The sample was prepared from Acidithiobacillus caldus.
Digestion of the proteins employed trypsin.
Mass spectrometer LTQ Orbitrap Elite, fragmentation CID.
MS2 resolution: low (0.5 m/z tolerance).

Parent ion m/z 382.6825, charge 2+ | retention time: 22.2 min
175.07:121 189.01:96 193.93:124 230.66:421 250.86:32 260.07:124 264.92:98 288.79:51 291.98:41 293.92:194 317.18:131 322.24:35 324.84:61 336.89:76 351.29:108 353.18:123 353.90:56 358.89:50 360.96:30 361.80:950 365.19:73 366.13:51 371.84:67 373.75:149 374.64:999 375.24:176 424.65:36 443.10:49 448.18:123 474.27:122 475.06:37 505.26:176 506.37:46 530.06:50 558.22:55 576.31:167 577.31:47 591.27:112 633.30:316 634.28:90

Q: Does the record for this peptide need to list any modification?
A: The answer is no.

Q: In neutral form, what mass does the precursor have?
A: (m/z − 1.00728) × 2 = 763.350 Da.

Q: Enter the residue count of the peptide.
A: Length: 8 residues.

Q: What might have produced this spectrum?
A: MGAGMAAR
How sure: confident

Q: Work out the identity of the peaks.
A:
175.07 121 y1
189.01 96 b2
193.93 124 ?
230.66 421 ?
250.86 32 ?
260.07 124 b3
264.92 98 ?
288.79 51 y6++
291.98 41 ?
293.92 194 ?
317.18 131 ?
322.24 35 ?
324.84 61 ?
336.89 76 ?
351.29 108 ?
353.18 123 ?
353.90 56 ?
358.89 50 ?
360.96 30 ?
361.80 950 ?
365.19 73 ?
366.13 51 ?
371.84 67 ?
373.75 149 precursor-H2O++
374.64 999 precursor-NH3++
375.24 176 ?
424.65 36 ?
443.10 49 ?
448.18 123 y4 or b5
474.27 122 ?
475.06 37 ?
505.26 176 y5
506.37 46 y5 isotope
530.06 50 ?
558.22 55 y6-H2O
576.31 167 y6
577.31 47 y6 isotope
591.27 112 ?
633.30 316 y7
634.28 90 y7 isotope

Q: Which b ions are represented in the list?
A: b2 and b3.

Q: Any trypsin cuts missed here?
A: No, none.